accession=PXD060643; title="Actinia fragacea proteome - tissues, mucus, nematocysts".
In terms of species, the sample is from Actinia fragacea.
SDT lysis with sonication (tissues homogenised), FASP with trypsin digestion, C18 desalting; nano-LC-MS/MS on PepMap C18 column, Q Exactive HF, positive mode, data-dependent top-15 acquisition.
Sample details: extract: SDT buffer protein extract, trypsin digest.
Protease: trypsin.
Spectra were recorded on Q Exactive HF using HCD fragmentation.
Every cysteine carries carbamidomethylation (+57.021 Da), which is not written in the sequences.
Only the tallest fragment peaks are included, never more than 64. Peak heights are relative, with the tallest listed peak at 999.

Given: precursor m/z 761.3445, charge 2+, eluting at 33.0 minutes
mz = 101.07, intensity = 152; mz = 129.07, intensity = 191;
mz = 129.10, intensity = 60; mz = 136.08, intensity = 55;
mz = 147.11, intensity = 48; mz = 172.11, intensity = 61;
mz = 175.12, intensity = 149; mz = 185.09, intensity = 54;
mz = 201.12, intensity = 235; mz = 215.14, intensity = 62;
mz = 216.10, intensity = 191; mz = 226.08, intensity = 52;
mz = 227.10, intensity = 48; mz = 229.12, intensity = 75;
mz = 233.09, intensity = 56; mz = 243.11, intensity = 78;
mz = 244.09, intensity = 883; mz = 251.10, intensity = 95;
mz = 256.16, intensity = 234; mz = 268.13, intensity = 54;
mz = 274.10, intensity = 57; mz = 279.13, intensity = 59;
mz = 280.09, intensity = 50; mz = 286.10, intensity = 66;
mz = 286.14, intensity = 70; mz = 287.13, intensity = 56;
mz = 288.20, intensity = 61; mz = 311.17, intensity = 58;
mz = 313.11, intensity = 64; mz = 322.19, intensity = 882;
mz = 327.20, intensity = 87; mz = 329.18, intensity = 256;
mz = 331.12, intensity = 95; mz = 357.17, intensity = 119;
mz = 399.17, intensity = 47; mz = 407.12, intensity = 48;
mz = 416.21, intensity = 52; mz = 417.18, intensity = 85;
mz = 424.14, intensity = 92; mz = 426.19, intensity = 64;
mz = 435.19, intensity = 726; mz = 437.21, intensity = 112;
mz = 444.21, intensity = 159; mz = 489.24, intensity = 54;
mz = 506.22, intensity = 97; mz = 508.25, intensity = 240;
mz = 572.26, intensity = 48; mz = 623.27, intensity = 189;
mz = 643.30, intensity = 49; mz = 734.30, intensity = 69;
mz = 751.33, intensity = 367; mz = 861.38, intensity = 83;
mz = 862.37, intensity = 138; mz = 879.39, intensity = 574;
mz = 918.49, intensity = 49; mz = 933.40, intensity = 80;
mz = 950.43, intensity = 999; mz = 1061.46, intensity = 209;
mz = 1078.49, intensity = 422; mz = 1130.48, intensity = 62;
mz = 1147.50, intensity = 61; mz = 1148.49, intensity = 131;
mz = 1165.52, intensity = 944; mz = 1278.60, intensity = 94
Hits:
1) GADLSQAQQDADFR	near certain
Formula: C62H96N20O25
Calculated mass: 1520.6855 Da
Precursor error: -7.3 ppm
Protein: 50 kDa hatching enzyme-like (LOC116289245, A0A6P8H6G9)
Protein positions: 108-121
Neutral mass: 1520.674 Da
Cleavage: one end was not made by the enzyme
Stretches of unproven order: G1-A2
Peak identities: 175.12 is y(1) +R, 322.19 is y(2) +F, 437.21 is y(3) +D, 508.25 is y(4) +A, 623.27 is y(5) +D, 751.33 is y(6) +Q, 879.39 is y(7) +Q, 950.43 is y(8) +A, 1078.49 is y(9) +Q, 1165.52 is y(10) +S, 1278.60 is y(11) +L, 129.07 is b(2) +GA, 244.09 is b(3) +D, 357.17 is b(4) +L, 444.21 is b(5) +S, 572.26 is b(6) +Q, 643.30 is b(7) +A, 734.30 is y(6)-NH3, 861.38 is y(7)-H2O, 862.37 is y(7)-NH3, 933.40 is y(8)-NH3, 1061.46 is y(9)-NH3, 1147.50 is y(10)-H2O, 1148.49 is y(10)-NH3, 226.08 is b(3)-H2O, 426.19 is b(5)-H2O, 101.07 is a(2), 216.10 is a(3), 329.18 is a(4), 416.21 is a(5), 201.12 is int(LS), 229.12 is int(DL), 287.13 is int(SQA)